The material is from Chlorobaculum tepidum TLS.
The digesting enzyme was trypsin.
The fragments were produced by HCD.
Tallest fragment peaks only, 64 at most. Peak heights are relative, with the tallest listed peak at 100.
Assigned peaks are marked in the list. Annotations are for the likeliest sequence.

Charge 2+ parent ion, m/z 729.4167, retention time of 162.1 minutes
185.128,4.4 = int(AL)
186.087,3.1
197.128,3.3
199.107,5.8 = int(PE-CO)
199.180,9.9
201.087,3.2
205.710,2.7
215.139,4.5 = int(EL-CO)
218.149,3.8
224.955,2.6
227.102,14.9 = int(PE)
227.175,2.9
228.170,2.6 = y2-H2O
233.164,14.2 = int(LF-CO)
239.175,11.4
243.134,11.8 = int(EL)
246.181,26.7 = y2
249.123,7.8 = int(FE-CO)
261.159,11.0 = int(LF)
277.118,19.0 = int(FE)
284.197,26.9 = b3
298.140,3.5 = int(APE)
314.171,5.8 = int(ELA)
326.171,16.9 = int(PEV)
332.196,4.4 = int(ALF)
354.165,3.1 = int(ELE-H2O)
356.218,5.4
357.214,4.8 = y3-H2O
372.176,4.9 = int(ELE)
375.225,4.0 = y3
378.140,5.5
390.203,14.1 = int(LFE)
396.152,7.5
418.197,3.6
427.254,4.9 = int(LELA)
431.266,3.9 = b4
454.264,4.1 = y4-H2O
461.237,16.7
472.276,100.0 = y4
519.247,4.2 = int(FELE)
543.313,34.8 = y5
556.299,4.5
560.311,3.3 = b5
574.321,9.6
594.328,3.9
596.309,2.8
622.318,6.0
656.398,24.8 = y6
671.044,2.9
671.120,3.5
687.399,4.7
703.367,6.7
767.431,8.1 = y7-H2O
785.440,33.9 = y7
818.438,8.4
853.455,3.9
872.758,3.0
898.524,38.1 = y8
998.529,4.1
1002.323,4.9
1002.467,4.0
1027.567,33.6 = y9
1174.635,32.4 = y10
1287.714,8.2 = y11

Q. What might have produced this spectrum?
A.
#1 VALFELELAPEVK, 0.99
Probable second peptide in the scan: LIEEHPVPTPSAM[Oxidation]VAHFQNILLENAK (4+), giving y2 218.149, b2 227.175, b3 356.218, y4 461.237, y5 574.321, b5 622.318, y6 687.399, b7 818.438